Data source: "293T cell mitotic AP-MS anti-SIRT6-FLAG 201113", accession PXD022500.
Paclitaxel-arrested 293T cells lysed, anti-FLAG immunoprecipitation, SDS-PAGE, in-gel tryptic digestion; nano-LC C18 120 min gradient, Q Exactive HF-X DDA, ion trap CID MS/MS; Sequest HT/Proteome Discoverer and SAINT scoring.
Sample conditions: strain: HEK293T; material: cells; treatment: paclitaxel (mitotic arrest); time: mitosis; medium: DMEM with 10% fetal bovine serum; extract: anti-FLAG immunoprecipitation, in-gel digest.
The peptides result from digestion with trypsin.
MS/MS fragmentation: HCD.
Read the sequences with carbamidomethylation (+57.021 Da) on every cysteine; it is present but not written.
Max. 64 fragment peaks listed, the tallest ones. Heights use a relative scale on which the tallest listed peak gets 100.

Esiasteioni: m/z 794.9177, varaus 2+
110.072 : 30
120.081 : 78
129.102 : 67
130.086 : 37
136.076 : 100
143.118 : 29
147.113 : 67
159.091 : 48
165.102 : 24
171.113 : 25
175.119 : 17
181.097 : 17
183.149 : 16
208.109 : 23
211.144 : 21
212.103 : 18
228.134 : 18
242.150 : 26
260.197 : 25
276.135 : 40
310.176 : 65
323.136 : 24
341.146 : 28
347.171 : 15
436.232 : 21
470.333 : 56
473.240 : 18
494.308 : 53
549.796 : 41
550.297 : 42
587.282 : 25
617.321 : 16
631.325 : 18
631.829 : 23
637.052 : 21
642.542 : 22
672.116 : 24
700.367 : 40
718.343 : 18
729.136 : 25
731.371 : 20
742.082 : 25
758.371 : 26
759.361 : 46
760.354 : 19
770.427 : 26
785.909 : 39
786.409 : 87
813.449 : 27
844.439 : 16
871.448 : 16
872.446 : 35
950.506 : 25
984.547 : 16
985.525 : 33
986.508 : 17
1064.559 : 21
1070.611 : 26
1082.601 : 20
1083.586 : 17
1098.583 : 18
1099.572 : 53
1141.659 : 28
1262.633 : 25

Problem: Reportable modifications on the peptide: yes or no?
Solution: Modifications to report: none.

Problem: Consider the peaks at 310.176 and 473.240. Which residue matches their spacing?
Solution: That is a gap of 163.064, so it matches tyrosine (Y) (residue mass 163.063).

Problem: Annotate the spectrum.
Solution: y1 = 147.113; y2 = 310.176; y3 = 473.240; y4 = 587.282; y5 = 700.367; y6 = 813.449; y7 = 950.506; y8 = 1064.559; y1-H2O = 129.102; y1-NH3 = 130.086; b2-H2O = 208.109; b6-H2O = 758.371; b6-NH3 = 759.361; b7-NH3 = 872.446; b7-H2O 2+ = 436.232; b8-H2O = 984.547; b8-NH3 = 985.525; b9-H2O = 1098.583; b9-NH3 = 1099.572; b9-H2O 2+ = 549.796; b10-NH3 = 1262.633; b10-H2O 2+ = 631.325; precursor-H2O 2+ = 785.909; precursor-NH3 2+ = 786.409; internal PL-CO = 183.149; internal PL = 211.144; internal LN = 228.134; Imm-H = 110.072; Imm-Y = 136.076; Imm-W = 159.091; b9-H2O 2+ M+1 = 550.297; b10-H2O 2+ M+1 = 631.829

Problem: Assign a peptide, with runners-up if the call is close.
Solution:
1. QPLWNHLLNYYK | very strong, 99%

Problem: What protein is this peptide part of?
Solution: Regulator of nonsense transcripts 1 (UPF1, Q92900), residues 893 to 904.

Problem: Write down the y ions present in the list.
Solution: y1, y2, y3, y4, y5, y6, y7 and y8.